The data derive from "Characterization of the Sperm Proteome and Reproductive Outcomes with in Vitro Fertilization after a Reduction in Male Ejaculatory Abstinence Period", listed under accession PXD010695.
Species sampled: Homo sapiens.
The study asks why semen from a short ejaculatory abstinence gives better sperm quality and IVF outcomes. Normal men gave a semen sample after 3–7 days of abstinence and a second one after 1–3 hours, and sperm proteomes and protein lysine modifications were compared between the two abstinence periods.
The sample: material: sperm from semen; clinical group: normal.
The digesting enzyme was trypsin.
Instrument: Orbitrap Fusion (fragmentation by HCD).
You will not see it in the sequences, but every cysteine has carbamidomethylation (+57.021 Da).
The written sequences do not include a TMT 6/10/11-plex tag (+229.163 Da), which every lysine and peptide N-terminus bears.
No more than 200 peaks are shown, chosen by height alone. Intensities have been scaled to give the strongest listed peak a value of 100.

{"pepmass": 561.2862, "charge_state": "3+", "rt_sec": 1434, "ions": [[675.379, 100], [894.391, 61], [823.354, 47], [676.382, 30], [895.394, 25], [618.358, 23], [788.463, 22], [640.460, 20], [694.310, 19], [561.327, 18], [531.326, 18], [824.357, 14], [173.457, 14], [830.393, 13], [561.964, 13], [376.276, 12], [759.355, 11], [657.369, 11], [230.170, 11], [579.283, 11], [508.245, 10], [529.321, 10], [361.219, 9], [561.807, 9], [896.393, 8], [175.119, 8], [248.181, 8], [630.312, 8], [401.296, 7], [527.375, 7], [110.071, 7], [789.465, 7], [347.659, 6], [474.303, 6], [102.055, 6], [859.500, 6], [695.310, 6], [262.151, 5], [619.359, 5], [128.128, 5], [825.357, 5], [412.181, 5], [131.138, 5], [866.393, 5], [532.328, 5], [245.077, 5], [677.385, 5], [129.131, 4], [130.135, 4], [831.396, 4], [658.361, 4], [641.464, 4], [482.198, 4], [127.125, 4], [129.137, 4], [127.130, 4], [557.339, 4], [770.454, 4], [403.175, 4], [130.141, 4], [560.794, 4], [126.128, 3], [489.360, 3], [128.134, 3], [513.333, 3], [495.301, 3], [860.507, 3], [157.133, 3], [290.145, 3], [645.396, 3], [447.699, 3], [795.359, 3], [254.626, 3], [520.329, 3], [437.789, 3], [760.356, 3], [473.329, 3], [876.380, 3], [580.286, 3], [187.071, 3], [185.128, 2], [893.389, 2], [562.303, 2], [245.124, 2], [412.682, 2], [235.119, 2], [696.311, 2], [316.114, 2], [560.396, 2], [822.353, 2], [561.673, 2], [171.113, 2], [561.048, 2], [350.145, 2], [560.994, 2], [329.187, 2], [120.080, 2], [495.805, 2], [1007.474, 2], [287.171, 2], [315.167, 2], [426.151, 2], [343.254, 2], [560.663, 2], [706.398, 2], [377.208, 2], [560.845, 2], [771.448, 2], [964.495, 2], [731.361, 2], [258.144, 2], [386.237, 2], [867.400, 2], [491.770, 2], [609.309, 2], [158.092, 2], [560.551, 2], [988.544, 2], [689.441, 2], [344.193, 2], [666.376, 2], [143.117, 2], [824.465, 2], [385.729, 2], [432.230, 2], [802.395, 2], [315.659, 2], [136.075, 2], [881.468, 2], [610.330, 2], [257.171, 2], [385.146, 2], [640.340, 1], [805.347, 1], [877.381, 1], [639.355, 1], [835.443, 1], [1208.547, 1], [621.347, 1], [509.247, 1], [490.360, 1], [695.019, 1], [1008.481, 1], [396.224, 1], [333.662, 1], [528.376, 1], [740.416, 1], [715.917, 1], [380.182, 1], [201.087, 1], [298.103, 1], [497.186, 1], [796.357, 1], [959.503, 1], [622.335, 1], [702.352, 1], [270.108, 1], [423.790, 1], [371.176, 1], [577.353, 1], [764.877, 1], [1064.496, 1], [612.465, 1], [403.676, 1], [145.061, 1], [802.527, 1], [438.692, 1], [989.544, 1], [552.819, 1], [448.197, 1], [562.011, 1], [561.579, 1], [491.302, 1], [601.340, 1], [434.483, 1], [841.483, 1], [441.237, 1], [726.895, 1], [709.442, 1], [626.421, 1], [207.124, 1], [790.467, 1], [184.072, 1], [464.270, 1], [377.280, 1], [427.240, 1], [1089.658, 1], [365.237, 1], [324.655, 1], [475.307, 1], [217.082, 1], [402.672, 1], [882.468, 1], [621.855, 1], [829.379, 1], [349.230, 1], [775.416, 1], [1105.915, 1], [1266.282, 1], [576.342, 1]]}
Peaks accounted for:
175.119 y1 +R
262.151 y2 +S
361.219 y3 +V
474.303 y4 +L
531.326 y5 +G
618.358 y6 +S
675.379 y7 +G
788.463 y8 +L
859.500 y9 +A
988.544 y10 +E
377.208 b1 +M[+15.9949]
508.245 b2 +M
579.283 b3 +A
694.310 b4 +D
823.354 b5 +E
894.391 b6 +A
1007.474 b7 +L
1064.496 b8 +G
1208.547 b10 +SG
158.092 y1-NH3
245.124 y2-NH3
344.193 y3-NH3
657.369 y7-H2O
329.187 y7-H2O(2+)
770.454 y8-H2O
385.729 y8-H2O(2+)
841.483 y9-H2O
630.312 b4-CH4SO
759.355 b5-CH4SO
805.347 b5-H2O
830.393 b6-CH4SO
876.380 b6-H2O
795.359 a5
866.393 a6
143.117 internal LG-CO
145.061 internal GS
157.133 internal AL-CO
171.113 internal LG
185.128 internal AL
187.071 internal AD
201.087 internal EA
217.082 internal DE-CO
245.077 internal DE
258.144 internal LGS
298.103 internal ADE-H2O
315.167 internal LGSG
316.114 internal ADE
102.055 imm. E
230.170 tag ion
126.128 reporter
127.125 reporter
127.130 reporter
128.128 reporter
128.134 reporter
129.131 reporter
129.137 reporter
130.135 reporter
130.141 reporter
131.138 reporter
475.307 y4 M+1
509.247 b2 M+1
532.328 y5 M+1
580.286 b3 M+1
619.359 y6 M+1
676.382 y7 M+1
677.385 y7 M+2
695.310 b4 M+1
696.311 b4 M+2
760.356 b5-CH4SO M+1
789.465 y8 M+1
790.467 y8 M+2
796.357 a5 M+1
824.357 b5 M+1
825.357 b5 M+2
831.396 b6-CH4SO M+1
860.507 y9 M+1
867.400 a6 M+1
877.381 b6-H2O M+1
895.394 b6 M+1
896.393 b6 M+2
989.544 y10 M+1
1008.481 b7 M+1
Rank 1: M[+15.9949]MADEALGSGLVSR
Estimated confidence: favoured
Lower-ranked matches: MM[+15.9949]ADEALGSGLVSR (outside chance)
Neutral mass: 1680.837 Da